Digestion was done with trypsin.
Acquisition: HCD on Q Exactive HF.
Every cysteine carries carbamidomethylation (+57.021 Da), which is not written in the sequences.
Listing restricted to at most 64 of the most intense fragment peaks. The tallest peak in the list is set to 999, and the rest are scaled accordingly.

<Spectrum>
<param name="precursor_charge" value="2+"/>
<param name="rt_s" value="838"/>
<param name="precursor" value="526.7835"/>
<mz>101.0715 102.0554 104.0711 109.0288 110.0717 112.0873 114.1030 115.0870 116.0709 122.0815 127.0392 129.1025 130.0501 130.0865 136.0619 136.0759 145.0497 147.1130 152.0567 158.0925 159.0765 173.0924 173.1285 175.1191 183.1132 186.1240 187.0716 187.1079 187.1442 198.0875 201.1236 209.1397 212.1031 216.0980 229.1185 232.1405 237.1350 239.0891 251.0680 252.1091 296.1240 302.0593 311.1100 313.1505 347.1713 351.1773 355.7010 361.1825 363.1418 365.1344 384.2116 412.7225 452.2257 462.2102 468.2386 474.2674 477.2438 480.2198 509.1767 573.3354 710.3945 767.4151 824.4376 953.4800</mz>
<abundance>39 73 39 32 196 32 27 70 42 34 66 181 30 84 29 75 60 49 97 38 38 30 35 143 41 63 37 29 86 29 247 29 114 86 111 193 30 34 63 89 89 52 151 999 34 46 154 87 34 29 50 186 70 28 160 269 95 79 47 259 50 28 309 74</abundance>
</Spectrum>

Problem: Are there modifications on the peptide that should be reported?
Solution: No reportable modification.

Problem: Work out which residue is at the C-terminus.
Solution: Arginine, symbol R.

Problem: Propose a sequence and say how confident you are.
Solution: VEGGHVLEGR
Confidence: 99%

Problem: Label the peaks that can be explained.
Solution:
mz,ion
175.1191,y1
232.1405,y2
361.1825,y3
474.2674,y4
573.3354,y5
710.3945,y6
355.7010,y6(2+)
767.4151,y7
384.2116,y7(2+)
824.4376,y8
412.7225,y8(2+)
953.4800,y9
477.2438,y9(2+)
229.1185,b2
480.2198,b5
158.0925,y1-NH3
468.2386,y9-H2O(2+)
462.2102,b5-H2O
201.1236,a2
452.2257,a5
159.0765,internal EG-CO
187.0716,internal EG
209.1397,internal HV-CO
237.1350,internal HV
252.1091,internal GGH
351.1773,internal GGHV
102.0554,imm(E)
110.0717,imm(H)
112.0873,imm(R-NH3)

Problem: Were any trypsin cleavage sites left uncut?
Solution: There are none.

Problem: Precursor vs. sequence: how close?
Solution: A theoretical m/z of 526.7778 puts the error at +10.8 ppm.

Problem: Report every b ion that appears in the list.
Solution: b2 and b5.